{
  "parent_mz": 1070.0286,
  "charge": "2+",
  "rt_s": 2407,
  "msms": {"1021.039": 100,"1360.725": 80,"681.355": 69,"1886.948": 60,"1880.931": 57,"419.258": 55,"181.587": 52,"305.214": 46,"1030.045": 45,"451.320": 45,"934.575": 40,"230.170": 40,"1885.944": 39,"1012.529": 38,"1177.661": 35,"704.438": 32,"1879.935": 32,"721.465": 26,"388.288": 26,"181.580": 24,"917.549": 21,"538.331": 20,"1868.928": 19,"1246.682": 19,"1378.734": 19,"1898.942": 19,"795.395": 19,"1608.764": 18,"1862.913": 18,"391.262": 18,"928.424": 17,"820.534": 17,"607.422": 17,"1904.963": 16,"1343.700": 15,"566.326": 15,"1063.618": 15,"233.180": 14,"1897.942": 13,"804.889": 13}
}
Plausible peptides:
1) [+304.2071]-NFDNS[+79.9663]NENVNRK[+304.2071] (prob. 99%)
PTMs: a TMTpro tag on the N-terminus, phosphorylation on S5 and a TMTpro tag on K12
Monoisotopic mass: 2138.0403 Da
Matched intensity: 54%
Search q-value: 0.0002
Observed mass: 2138.043 Da
Residues whose order the peaks leave open: none
Fragment assignments:
mz,ion
451.320,y1
607.422,y2
721.465,y3
820.534,y4
934.575,y5
1063.618,y6
1177.661,y7
419.258,b1
566.326,b2
681.355,b3
795.395,b4
704.438,y3-NH3
917.549,y5-NH3
1246.682,y8-H3PO4
1360.725,y9-H3PO4
391.262,a1
538.331,a2
1021.039,p-H3PO4^2+
305.214,intact tag

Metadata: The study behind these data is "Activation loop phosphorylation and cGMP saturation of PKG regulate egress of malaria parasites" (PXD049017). The sample originates from Plasmodium falciparum 3D7. Protease used: trypsin. Instrument and fragmentation method: Orbitrap Eclipse, HCD.